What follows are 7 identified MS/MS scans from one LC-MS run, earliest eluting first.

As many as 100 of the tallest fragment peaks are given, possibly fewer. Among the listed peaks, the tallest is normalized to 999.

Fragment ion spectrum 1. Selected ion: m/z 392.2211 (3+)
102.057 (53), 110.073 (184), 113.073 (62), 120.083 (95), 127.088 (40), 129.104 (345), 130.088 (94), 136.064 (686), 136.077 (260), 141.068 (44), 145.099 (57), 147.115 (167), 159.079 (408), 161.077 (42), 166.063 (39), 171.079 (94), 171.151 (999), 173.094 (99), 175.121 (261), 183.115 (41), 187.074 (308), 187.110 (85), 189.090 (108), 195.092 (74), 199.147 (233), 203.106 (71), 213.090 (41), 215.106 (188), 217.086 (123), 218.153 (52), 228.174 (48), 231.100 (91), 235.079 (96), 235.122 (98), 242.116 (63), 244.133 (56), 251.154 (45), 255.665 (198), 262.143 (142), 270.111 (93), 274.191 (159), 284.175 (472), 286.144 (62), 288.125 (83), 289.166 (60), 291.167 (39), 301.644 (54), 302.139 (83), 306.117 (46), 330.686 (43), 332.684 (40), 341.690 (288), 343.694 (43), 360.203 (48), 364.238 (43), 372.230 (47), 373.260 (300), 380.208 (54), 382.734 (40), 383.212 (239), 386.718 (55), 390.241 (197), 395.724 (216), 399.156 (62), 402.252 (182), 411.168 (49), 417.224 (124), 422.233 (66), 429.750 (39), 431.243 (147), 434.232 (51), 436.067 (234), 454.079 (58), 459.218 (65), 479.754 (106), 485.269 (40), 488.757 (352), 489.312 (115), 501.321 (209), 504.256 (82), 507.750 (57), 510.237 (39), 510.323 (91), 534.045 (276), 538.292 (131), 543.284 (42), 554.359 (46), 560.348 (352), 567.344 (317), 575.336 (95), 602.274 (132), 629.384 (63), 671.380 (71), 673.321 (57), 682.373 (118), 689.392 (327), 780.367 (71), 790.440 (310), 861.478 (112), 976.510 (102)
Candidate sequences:
  VVDATEAVKDK	99%
Annotation: 147.115: y1, 262.143: y2, 390.241: y3, 489.312: y4, 560.348: y5, 689.392: y6, 790.440: y7, 395.724: y7^2+, 861.478: y8, 431.243: y8^2+, 976.510: y9, 488.757: y9^2+, 538.292: y10^2+, 199.147: b2, 129.104: y1-H2O, 130.088: y1-NH3, 244.133: y2-H2O, 372.230: y3-H2O, 187.110: y3-NH3^2+, 671.380: y6-H2O, 386.718: y7-H2O^2+, 422.233: y8-H2O^2+, 479.754: y9-H2O^2+, 171.151: a2, 270.111: internal-DAT-H2O, 286.144: internal-VDA, 288.125: internal-DAT, 302.139: internal-ATE, 102.057: immonium E

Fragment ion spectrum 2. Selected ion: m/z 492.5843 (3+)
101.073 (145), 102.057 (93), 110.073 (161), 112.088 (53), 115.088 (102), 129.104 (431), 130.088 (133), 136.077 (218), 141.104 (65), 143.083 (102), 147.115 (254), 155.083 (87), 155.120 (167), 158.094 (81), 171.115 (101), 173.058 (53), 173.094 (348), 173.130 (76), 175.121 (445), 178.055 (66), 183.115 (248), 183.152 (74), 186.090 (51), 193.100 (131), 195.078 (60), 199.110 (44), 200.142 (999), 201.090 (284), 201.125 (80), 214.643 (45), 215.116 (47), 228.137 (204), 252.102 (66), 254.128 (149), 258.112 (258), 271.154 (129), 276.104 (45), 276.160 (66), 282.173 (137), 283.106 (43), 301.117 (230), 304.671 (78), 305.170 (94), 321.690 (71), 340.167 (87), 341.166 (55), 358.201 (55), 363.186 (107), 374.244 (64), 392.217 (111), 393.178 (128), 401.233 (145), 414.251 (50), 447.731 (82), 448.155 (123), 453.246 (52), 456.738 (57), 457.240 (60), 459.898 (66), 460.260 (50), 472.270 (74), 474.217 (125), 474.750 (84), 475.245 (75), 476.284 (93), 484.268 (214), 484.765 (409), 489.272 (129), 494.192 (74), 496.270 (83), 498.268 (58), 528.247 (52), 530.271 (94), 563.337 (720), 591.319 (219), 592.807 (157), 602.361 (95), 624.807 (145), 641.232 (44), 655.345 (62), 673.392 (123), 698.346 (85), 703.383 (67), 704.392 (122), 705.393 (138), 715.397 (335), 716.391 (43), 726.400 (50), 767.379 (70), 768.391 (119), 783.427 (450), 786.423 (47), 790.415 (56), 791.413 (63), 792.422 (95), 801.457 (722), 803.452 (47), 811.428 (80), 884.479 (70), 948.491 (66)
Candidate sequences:
  NLGDQM(+15.99)PLDNSKK	99%
Annotation: 147.115: y1, 476.284: y4, 591.319: y5, 801.457: y7, 401.233: y7^2+, 948.491: y8, 474.750: y8^2+, 624.807: y11^2+, 228.137: b2, 528.247: b5, 129.104: y1-H2O, 130.088: y1-NH3, 530.271: y9-NH3^2+, 592.807: y11-CH4SO^2+, 200.142: a2, 301.117: internal-GDQ, 448.155: internal-GDQM(+15.99), 655.345: internal-PLDNSK, 101.073: immonium Q

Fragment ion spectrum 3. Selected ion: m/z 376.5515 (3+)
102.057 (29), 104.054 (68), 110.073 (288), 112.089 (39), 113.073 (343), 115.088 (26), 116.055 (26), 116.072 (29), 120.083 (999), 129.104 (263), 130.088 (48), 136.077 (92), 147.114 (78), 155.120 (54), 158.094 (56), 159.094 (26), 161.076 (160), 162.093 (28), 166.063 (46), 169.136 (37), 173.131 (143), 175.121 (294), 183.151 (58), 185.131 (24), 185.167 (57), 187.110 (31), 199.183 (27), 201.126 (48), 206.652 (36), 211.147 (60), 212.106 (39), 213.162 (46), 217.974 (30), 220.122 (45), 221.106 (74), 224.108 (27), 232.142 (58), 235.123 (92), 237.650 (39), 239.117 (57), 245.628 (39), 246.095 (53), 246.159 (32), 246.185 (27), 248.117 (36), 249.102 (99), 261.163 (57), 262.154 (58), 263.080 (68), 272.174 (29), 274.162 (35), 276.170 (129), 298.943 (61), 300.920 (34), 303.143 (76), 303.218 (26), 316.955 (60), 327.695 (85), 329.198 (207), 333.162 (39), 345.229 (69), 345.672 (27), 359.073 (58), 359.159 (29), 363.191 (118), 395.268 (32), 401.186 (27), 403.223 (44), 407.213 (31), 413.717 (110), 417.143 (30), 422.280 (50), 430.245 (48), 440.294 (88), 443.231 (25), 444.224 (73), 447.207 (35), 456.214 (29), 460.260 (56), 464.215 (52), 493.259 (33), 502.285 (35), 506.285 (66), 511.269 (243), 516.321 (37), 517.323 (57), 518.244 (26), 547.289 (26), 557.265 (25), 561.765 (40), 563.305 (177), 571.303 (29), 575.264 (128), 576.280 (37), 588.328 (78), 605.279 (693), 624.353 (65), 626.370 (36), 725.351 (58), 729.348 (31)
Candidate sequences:
  RM(+15.99)VVPVTPGR	90%
Annotation: 175.121: y1, 232.142: y2, 329.198: y3, 430.245: y4, 626.370: y6, 502.285: b4, 158.094: y1-NH3, 104.054: immonium M, 112.089: immonium R-NH3

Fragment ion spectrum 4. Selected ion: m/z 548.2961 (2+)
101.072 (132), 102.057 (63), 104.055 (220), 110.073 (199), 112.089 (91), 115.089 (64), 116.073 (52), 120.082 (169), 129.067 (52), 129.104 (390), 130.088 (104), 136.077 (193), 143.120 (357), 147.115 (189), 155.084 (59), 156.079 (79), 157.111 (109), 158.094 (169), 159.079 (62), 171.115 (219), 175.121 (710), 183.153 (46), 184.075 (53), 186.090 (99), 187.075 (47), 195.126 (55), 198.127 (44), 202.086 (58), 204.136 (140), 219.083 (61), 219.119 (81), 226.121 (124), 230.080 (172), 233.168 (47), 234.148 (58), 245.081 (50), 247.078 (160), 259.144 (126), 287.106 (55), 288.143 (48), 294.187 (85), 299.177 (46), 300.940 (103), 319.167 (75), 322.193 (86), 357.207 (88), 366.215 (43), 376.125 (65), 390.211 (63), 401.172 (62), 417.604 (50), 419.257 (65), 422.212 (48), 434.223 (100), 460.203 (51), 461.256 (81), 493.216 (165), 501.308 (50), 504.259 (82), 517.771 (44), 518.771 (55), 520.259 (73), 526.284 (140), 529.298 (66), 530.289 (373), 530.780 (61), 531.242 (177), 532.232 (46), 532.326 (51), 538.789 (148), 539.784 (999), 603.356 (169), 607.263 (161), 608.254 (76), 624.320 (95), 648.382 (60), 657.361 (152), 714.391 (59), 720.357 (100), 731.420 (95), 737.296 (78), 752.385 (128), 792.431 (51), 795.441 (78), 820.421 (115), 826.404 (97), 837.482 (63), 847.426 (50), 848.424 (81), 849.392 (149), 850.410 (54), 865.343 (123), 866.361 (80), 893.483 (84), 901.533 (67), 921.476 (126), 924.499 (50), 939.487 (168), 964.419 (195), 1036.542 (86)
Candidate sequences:
  RLQMQYTR	99%
Annotation: 175.121: y1, 826.404: y6, 939.487: y7, 529.298: b4, 657.361: b5, 820.421: b6, 921.476: b7, 157.111: y1-H2O, 158.094: y1-NH3, 259.144: y2-NH3, 422.212: y3-NH3, 501.308: a4, 792.431: a6, 893.483: a7, 539.784: precursor-NH3^2+, 101.072: immonium Q, 104.055: immonium M, 112.089: immonium R-NH3, 136.077: immonium Y

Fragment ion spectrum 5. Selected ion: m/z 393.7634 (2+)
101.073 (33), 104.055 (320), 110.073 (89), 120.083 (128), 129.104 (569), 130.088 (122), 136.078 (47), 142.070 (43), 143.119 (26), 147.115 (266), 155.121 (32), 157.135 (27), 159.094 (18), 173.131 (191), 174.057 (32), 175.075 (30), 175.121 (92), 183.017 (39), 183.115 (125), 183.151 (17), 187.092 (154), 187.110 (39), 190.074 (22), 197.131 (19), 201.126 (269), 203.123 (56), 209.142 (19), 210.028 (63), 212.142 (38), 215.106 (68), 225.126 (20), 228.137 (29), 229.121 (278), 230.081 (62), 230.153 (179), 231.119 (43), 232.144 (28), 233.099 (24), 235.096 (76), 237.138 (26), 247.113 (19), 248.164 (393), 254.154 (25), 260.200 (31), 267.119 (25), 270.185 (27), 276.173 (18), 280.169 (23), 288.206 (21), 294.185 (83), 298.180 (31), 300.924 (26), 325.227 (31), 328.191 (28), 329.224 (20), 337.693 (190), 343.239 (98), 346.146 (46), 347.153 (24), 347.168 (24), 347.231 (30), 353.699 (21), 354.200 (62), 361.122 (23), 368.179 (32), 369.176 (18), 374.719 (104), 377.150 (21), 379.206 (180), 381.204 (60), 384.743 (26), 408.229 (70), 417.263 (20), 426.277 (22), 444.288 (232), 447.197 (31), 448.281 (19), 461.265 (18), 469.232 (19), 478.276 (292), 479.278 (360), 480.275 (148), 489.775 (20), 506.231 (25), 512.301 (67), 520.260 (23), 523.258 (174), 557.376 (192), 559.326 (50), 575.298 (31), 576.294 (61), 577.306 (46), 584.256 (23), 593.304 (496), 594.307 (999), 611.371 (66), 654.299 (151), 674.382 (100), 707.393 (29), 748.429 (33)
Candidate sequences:
  TKIPSLK	90%
Annotation: 147.115: y1, 260.200: y2, 347.231: y3, 444.288: y4, 557.376: y5, 230.153: b2, 343.239: b3, 129.104: y1-H2O, 130.088: y1-NH3, 329.224: y3-H2O, 426.277: y4-H2O, 270.185: y5-H2O^2+, 212.142: b2-H2O, 325.227: b3-H2O

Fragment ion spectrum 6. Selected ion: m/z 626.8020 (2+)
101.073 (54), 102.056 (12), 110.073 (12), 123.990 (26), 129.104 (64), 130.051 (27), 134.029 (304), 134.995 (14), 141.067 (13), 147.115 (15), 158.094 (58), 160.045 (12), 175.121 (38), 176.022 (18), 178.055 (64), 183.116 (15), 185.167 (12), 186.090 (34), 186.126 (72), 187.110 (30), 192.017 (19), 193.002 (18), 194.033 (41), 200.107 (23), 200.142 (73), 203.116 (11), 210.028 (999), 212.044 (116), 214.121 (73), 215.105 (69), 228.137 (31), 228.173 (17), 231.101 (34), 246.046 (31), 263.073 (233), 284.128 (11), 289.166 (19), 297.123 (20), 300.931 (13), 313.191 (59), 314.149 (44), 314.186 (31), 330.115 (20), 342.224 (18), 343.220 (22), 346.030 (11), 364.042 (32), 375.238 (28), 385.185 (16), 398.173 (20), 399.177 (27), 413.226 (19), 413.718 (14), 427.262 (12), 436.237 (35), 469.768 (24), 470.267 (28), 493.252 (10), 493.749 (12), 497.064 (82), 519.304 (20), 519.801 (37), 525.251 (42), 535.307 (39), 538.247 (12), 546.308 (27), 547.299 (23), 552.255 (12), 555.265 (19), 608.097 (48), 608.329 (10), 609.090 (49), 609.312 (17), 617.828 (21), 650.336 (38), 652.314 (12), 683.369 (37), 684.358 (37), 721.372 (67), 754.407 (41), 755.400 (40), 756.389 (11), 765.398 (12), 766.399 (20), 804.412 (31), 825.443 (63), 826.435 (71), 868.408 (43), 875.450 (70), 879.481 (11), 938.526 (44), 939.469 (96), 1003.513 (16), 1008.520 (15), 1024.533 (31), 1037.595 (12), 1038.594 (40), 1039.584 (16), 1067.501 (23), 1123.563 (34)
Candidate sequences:
  NAQAM(+15.99)ADVFNR	90%
Annotation: 175.121: y1, 289.166: y2, 436.237: y3, 535.307: y4, 650.336: y5, 721.372: y6, 868.408: y7, 1067.501: y9, 186.090: b2, 314.149: b3, 385.185: b4, 804.412: y7-CH4SO, 875.450: y8-CH4SO, 1003.513: y9-CH4SO, 525.251: y9-H2O^2+, 297.123: b3-NH3, 158.094: a2, 101.073: immonium Q

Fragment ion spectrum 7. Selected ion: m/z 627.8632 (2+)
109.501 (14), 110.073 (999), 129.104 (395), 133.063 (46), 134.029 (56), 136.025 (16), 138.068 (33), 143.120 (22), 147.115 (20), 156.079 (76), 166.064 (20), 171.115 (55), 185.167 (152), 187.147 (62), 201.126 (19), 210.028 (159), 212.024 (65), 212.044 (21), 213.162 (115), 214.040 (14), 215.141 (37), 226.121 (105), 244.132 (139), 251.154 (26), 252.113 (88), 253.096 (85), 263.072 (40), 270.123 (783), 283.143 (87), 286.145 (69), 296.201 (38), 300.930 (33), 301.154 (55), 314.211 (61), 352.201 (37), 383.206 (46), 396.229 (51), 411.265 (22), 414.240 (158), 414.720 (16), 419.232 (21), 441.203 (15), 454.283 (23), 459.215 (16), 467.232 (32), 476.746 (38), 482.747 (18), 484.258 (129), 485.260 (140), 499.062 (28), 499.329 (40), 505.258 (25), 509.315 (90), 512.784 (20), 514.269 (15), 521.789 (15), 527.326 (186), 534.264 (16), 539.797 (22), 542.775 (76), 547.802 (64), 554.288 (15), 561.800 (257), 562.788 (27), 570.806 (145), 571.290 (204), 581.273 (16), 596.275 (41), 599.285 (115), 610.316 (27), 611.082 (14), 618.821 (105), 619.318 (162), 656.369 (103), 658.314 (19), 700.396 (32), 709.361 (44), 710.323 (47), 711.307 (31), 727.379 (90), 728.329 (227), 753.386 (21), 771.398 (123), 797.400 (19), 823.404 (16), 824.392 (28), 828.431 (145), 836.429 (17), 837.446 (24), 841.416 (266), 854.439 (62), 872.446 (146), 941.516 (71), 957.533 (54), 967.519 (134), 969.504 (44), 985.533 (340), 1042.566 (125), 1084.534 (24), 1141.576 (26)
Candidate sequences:
  IVTLTGTDAHVK	99%
Annotation: 147.115: y1, 454.283: y4, 727.379: y7, 828.431: y8, 414.720: y8^2+, 941.516: y9, 1042.566: y10, 521.789: y10^2+, 213.162: b2, 314.211: b3, 129.104: y1-H2O, 512.784: y10-H2O^2+, 296.201: b3-H2O, 185.167: a2, 110.073: immonium H
Probably mixed in: LGDKLEDTIHN [z=2] - 133.063: y1, 171.115: b2, 270.123: y2, 286.145: b3, 383.206: y3, 414.240: b4, 484.258: y4, 527.326: b5, 599.285: y5, 656.369: b6, 728.329: y6, 771.398: b7, 841.416: y7, 872.446: b8, 985.533: b9, 1084.534: y9

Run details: Experimental condition: material: bacterial cells; medium: meat simulation medium; time: exponential growth phase. Enzyme: trypsin. MS/MS on Q Exactive HF-X, fragmentation by HCD.